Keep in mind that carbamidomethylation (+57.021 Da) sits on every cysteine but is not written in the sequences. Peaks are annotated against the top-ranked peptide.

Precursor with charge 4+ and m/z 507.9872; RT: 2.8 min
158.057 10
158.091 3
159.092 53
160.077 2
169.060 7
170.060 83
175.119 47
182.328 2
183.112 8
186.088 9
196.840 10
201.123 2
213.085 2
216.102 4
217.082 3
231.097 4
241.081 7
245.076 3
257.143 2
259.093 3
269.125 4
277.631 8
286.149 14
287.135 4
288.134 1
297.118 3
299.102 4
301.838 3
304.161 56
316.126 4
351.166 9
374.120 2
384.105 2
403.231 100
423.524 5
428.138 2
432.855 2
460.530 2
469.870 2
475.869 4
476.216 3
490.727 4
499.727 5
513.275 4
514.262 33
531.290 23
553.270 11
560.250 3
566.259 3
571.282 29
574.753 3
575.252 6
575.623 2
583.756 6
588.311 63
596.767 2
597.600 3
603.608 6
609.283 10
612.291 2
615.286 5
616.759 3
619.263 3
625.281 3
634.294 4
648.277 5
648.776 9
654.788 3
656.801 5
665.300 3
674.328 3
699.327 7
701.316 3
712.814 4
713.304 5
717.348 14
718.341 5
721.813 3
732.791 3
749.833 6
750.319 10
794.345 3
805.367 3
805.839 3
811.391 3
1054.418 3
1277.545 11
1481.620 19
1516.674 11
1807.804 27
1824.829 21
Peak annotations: 175.119 (y1 +R) | 304.161 (y2 +E) | 403.231 (y3 +V) | 531.290 (y4 +Q) | 588.311 (y5 +G) | 717.348 (y6 +E) | 316.126 (b2 +WE) | 656.801 (b10++) | 749.833 (b12++ +EG) | 158.091 (y1-NH3) | 286.149 (y2-H2O) | 287.135 (y2-NH3) | 513.275 (y4-H2O) | 514.262 (y4-NH3) | 257.143 (y4-H2O++) | 571.282 (y5-NH3) | 1824.829 (y15-H2O) | 794.345 (b6-NH3) | 583.756 (b9-NH3++) | 648.277 (b10-NH3++) | 712.814 (b11-NH3++) | 1481.620 (b12-NH3) | 288.134 (a2) | 186.088 (int GQ) | 217.082 (int DE-CO) | 231.097 (int ET) | 241.081 (int EE-H2O) | 245.076 (int DE) | 259.093 (int EE) | 374.120 (int DEE) | 159.092 (W immonium)
First choice: WEETHKKDEEEGQVER [probable]
Modifications: none; Molecular formula: C85H129N25O33; Calculated mass: 2027.9185 Da; Error: +0.6 ppm; Matched intensity: 60%; Backbone bonds with an ion: 7 of 15; Taxon: Sordaria macrospora; Order not fixed by the main ion series: W1-E2, E3-E10

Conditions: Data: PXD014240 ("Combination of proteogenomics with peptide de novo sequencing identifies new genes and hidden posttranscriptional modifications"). Derived from Sordaria macrospora. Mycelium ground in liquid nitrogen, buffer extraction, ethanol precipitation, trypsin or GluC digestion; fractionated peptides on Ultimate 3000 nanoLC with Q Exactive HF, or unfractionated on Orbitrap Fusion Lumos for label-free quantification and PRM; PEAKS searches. Experimental condition: strain: R19027 (wild type); genotype: wild type; genome: PRJNA391581; material: mycelium; time: 7 days; medium: BMM liquid medium; method: trypsin digestion, pH 8. Protein digestion was performed with trypsin.